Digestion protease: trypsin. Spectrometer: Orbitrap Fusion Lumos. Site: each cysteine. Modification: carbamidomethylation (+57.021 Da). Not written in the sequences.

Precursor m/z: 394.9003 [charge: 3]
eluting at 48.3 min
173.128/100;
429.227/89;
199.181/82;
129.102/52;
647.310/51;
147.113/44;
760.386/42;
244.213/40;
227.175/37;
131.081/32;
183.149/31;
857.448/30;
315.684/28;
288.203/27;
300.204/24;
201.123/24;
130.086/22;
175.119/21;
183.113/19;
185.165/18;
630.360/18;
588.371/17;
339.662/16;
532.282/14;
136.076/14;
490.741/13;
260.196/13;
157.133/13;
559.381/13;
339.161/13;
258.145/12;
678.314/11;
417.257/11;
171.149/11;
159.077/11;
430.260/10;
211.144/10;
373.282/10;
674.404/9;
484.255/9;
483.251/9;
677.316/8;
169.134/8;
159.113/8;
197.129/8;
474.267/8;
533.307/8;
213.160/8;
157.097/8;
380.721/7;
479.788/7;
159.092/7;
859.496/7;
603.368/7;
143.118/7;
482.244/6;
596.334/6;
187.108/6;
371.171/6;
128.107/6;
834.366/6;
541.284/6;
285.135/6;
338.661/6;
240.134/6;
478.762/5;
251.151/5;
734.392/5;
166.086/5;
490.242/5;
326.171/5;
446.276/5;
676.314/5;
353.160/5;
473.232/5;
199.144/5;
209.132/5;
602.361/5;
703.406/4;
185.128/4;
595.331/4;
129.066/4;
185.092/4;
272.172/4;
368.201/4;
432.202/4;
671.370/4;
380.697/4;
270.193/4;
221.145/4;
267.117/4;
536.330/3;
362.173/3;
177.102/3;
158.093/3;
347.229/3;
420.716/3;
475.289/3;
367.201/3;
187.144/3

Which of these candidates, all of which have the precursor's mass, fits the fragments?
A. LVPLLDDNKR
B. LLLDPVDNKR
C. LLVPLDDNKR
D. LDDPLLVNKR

C (LLVPLDDNKR).

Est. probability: 0.99
Ion assignments: 175.119 y1+; 417.257 y3+; 209.132 y3++; 532.282 y4+; 647.310 y5+; 380.697 y6++; 857.448 y7+; 429.227 y7++; 478.762 y8++; 227.175 b2+; 158.093 y1-NH3+; 420.716 y7-NH3++; 199.181 a2+; 326.171 int PLD